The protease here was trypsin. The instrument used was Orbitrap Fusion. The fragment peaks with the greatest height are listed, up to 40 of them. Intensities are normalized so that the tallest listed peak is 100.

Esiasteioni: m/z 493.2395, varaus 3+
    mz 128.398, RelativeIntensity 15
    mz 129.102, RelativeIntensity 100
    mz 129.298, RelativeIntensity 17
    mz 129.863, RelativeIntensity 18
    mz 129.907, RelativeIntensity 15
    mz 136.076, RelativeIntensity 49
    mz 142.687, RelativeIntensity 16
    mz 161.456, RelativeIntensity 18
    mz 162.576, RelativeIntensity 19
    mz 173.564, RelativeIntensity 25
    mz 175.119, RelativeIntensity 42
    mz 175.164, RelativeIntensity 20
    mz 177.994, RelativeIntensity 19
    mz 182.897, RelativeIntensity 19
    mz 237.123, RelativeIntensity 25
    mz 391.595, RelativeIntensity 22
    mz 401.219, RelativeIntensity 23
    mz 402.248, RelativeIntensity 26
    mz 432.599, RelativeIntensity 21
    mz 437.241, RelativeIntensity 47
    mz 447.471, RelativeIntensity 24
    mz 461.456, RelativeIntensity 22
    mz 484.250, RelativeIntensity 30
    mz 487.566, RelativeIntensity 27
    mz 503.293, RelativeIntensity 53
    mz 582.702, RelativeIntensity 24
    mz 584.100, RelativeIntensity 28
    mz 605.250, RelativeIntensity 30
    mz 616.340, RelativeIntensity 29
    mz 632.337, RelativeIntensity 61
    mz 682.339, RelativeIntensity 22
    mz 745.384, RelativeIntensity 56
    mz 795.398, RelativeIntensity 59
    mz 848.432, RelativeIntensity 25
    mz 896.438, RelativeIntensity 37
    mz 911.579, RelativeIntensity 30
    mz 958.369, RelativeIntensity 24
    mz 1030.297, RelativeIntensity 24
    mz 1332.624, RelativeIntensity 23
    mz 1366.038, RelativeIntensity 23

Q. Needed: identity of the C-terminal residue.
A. R, arginine.

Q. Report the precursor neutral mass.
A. It is 1476.697 Da, since (m/z − 1.00728) × 3 gives that value.

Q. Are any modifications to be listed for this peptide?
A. No, nothing to report.

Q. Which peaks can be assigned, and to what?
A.
y1 175.12
y3 402.25
y4 503.29
y5 632.34
y6 795.40
y7 896.44
y11^2+ 682.34
precursor-NH3^3+ 487.57
immonium Y 136.08

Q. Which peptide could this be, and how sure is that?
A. NDKSHTYETLNR
Reliability: 99%

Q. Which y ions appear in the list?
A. y1, y3, y4, y5, y6, y7 and y11.

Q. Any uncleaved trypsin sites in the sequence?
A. 1, after K3.

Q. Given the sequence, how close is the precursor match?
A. Calculated m/z 493.2392 implies an error of +0.6 ppm.